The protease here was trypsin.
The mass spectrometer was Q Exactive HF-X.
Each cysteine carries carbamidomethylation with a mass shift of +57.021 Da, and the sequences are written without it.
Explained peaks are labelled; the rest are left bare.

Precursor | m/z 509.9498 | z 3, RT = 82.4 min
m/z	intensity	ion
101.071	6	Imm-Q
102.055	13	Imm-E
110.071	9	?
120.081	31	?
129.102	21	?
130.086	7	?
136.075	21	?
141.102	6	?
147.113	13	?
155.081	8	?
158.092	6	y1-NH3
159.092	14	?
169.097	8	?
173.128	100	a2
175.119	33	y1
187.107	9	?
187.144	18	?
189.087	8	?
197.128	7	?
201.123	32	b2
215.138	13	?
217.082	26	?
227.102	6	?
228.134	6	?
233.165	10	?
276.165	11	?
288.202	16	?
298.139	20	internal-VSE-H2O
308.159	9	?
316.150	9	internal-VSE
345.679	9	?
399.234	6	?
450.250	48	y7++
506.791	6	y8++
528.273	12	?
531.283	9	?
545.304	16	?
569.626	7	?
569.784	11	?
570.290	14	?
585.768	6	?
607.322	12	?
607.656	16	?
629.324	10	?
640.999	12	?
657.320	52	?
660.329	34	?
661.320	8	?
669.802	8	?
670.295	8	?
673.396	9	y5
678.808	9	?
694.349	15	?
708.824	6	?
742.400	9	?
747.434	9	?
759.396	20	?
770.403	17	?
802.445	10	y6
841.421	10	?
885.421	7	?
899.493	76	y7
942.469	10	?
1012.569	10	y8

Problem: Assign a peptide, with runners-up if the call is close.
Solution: SIVSELPEQLKER [confident]

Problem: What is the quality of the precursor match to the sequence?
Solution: Calc. m/z 509.9508, error -1.9 ppm.